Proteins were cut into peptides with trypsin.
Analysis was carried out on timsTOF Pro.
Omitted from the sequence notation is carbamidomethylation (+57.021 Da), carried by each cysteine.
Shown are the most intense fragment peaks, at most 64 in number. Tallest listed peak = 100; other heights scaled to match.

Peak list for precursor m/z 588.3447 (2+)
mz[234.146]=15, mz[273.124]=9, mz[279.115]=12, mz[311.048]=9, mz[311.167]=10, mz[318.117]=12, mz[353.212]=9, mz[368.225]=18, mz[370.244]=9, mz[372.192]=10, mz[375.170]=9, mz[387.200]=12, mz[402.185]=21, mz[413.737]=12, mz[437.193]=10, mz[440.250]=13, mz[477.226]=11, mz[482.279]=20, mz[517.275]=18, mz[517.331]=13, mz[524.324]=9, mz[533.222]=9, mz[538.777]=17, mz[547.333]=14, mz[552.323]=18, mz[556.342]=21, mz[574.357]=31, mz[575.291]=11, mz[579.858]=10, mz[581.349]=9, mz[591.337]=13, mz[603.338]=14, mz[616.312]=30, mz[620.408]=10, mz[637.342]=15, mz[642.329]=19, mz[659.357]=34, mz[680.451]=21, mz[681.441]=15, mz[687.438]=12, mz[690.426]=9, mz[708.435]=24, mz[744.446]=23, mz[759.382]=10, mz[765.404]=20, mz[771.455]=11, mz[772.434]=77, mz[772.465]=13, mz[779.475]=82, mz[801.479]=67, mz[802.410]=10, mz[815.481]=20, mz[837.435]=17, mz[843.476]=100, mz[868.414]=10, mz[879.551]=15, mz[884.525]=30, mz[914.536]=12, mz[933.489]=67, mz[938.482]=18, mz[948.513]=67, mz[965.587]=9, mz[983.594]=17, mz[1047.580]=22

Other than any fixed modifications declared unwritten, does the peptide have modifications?
Yes, this peptide has oxidation on M3.

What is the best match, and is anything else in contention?
KVM[Oxidation]GGLGLAVSK (99%)

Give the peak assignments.
234.146 = y2, 517.331 = y5, 574.357 = y6, 687.438 = y7, 801.479 = y9, 948.513 = y10, 1047.580 = y11, 659.357 = b7, 772.434 = b8, 843.476 = b9, 556.342 = y6-H2O, 642.329 = b7-NH3, 708.435 = b8-CH4SO, 779.475 = b9-CH4SO, 744.446 = a8, 815.481 = a9, 375.170 = internal M[Oxidation]GGL

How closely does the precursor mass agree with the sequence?
Theoretical m/z 588.3445; mass error +0.4 ppm.

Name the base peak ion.
The m/z 843.476 peak is b9, meaning the first 9 residues (KVMGGLGLA), charge 1+.